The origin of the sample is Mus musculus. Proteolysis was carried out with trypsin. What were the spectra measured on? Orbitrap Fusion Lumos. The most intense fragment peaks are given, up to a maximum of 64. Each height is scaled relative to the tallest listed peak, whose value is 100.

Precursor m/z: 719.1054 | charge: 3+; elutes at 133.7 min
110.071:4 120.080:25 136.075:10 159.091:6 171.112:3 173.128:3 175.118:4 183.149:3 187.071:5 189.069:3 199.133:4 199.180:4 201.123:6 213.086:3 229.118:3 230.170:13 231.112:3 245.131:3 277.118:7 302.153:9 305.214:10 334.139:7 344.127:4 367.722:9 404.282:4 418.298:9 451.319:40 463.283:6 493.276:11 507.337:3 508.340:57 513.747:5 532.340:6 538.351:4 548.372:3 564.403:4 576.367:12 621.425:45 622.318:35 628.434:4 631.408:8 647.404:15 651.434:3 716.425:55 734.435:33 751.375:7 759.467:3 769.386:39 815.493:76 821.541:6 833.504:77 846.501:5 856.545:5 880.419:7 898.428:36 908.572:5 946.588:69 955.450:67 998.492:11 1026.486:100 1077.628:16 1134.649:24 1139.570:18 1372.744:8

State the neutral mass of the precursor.
The expression (m/z − 1.00728) × 3 evaluates to 2154.294 Da.

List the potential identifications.
[TMTpro]-SALASVIMGLSTVLGK[TMTpro]
Certainty: confident, 99%
Other possibilities: n/a

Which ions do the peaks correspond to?
b6: 833.504
b6-H2O: 815.493
b7: 946.588
y2: 508.340
b5-H2O: 716.425
y3: 621.425
y1: 451.319
b5: 734.435
b9: 1134.649
b8: 1077.628
b4: 647.404
b3: 576.367
intact tag: 305.214
int. IMG: 302.153
y5: 821.541
int. LS: 201.123
b2: 463.283
y6: 908.572
int. MG: 189.069
int. GL: 171.112
a3: 548.372
int. IM: 245.131
int. LS-CO: 173.128